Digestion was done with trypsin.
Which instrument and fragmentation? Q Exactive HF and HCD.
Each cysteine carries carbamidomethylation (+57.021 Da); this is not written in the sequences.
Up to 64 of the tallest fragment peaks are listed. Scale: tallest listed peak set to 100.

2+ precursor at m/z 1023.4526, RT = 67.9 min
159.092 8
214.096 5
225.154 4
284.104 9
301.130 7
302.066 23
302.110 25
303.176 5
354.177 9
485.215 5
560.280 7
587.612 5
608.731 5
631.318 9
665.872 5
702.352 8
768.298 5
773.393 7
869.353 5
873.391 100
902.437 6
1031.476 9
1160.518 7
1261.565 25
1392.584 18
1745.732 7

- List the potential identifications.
  WNPGAQMTEEEAAAEQQR
Confidence: very high, 99%
Other contenders: nothing close

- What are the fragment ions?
  Imm-W 159.092, b(2)-NH3 284.104, b(2) 301.130, y(2) 303.176, int PGAQ 354.177, int PGAQM 485.215, y(4) 560.280, y(5) 631.318, y(6) 702.352, y(7) 773.393, b(8)-NH3 869.353, y(16)^2 873.391, y(8) 902.437, y(9) 1031.476, y(10) 1160.518, y(11) 1261.565

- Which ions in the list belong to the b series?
  b2.

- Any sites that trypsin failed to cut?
  There are none.

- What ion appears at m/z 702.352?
  m/z 702.352 is labelled y(6), which refers to the last 6 residues (AAEQQR), charge 1+.

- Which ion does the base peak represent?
  m/z 873.391 = y(16)^2; the last 16 residues (PGAQMTEEEAAAEQQR), charge 2+.